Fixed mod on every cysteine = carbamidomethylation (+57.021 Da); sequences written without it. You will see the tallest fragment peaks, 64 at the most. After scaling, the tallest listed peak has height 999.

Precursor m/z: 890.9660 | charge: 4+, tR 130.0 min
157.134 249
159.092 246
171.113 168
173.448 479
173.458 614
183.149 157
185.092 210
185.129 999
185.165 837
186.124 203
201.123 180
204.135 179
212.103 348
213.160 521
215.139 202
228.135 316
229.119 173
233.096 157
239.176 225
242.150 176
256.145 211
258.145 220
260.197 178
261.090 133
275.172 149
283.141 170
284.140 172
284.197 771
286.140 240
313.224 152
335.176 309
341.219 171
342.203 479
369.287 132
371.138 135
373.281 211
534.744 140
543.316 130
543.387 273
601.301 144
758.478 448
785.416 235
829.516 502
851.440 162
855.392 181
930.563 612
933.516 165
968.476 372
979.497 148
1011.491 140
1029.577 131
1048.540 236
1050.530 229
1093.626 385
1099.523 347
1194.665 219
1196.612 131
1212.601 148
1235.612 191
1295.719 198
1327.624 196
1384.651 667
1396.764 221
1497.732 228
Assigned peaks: a2 at 185.165, b2 at 213.160, int. GAL at 242.150, int. GTV at 258.145, y2 at 260.197, int. GLL at 284.197, b3 at 342.203, y3 at 373.281, y5 at 543.387, b5 at 601.301, y7 at 758.478, y8 at 829.516, y9 at 930.563, y10 at 1093.626, y11 at 1194.665, y12 at 1295.719, y13 at 1396.764
Possible sequences:
  LVEMQSEGGAAGTVHGSLQAGALTTTYTASQGLLLK [90%]
Modified residues: none
Chemical formula: C153H254N42O53S
Share of listed intensity explained: 36%
Bonds covered: 13 of 35
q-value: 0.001
Residues the ladder does not order: L1-V2, M4-Q5, S6-L23, S30-Q31, G32-L33, L35-K36

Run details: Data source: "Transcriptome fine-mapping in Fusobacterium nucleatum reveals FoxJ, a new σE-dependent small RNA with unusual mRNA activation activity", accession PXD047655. In terms of species, the sample is from Fusobacterium nucleatum subsp. nucleatum ATCC 23726. Digest: trypsin. The instrument in this experiment was Orbitrap Fusion; ions were fragmented by HCD.